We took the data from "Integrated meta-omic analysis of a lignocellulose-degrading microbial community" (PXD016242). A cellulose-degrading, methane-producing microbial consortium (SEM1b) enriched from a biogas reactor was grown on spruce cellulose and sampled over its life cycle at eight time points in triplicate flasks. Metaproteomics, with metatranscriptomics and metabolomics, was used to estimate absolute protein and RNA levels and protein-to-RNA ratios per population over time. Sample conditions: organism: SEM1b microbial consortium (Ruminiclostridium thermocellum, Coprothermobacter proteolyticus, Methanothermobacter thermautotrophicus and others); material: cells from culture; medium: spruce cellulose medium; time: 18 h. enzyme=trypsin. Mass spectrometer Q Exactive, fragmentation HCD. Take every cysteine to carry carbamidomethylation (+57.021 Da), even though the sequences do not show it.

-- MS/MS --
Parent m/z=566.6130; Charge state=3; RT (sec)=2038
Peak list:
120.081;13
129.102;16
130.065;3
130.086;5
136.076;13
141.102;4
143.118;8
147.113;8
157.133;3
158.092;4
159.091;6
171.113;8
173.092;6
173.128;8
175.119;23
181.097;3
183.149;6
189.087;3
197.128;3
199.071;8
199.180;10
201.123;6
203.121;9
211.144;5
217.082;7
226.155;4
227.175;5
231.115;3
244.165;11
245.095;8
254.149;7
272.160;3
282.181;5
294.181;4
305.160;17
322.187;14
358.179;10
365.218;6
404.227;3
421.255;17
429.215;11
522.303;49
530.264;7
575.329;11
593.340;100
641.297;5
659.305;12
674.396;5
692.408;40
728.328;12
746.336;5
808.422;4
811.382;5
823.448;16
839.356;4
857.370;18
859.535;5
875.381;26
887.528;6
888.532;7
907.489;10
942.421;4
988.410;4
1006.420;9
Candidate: M[Oxidation]PLATESEMVATVFR
Est. probability: 0.99
Modifications: oxidation on M1; Precursor mass error: +0.4 ppm; Matched intensity: 81%; Backbone bonds with an ion: 13 of 14; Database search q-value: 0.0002; From protein: Beta-lactamase domain protein (Cthe_1485, A3DFI5); Organism: Acetivibrio thermocellus; Measured neutral mass: 1696.817 Da
Assignments: 175.119 = y1 | 322.187 = y2 | 421.255 = y3 | 522.303 = y4 | 593.340 = y5 | 692.408 = y6 | 823.448 = y7 | 245.095 = b2 | 358.179 = b3 | 429.215 = b4 | 530.264 = b5 | 659.305 = b6 | 746.336 = b7 | 875.381 = b8 | 1006.420 = b9 | 158.092 = y1-NH3 | 305.160 = y2-NH3 | 404.227 = y3-NH3 | 575.329 = y5-H2O | 674.396 = y6-H2O | 181.097 = b2-CH4SO | 294.181 = b3-CH4SO | 365.218 = b4-CH4SO | 641.297 = b6-H2O | 728.328 = b7-H2O | 811.382 = b8-CH4SO | 857.370 = b8-H2O | 942.421 = b9-CH4SO | 988.410 = b9-H2O | 143.118 = internal-VA-CO | 171.113 = internal-VA | 173.092 = internal-AT | 173.128 = internal-TV-CO | 183.149 = internal-PL-CO | 189.087 = internal-ES-CO | 199.071 = internal-ES-H2O | 201.123 = internal-TV | 203.121 = internal-MV-CO | 211.144 = internal-PL | 217.082 = internal-ES | 231.115 = internal-MV | 254.149 = internal-VAT-H2O | 272.160 = internal-VAT | 282.181 = internal-PLA | 120.081 = imm. F